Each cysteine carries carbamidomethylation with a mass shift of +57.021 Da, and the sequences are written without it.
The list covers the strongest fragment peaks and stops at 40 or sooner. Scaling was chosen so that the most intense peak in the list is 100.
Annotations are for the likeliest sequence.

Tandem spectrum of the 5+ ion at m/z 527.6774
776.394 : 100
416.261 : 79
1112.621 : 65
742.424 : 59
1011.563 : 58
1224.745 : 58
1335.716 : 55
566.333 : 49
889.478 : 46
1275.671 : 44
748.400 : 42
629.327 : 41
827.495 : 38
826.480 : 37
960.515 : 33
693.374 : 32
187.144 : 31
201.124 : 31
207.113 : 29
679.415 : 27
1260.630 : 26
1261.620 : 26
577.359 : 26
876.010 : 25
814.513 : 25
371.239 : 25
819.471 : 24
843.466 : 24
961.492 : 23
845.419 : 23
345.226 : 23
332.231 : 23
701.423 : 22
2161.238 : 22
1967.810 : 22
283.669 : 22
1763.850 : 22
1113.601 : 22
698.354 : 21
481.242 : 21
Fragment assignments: y5^2 (283.669) | y3 (332.231) | a3 (371.239) | y5 (566.333) | b5 (629.327) | y6 (679.415) | a6 (748.400) | b6 (776.394) | y7 (826.480) | b7 (889.478) | b8 (960.515) | y9 (1011.563) | y10 (1112.621) | b11 (1260.630) | y11 (1275.671)
What it could be:
1. LREETFIANEGVYTGQFIYAGKK (0.99)
PTMs: none | Calculated monoisotopic mass: 2633.3490 Da | Precursor error: +0.6 ppm | Bond coverage: 12 of 22 | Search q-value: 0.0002 | Source protein: Large ribosomal subunit protein uL2 (RPL2, A0A1D8PF08) | Location: 71-93 | Organism: Candida albicans | Neutral mass: 2633.351 Da | Stretches of unproven order: L1-T5, N9-G11, G15-Q16, Y19-A20, G21-K23

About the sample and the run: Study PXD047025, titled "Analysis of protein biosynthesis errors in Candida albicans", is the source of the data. Material from Candida albicans was analysed. Recorded for this sample: strain: T0; genotype: wild type; material: cells; medium: YPD; time: exponential phase (OD 1.0-1.5). Digestion: trypsin. MS/MS acquired on Q Exactive.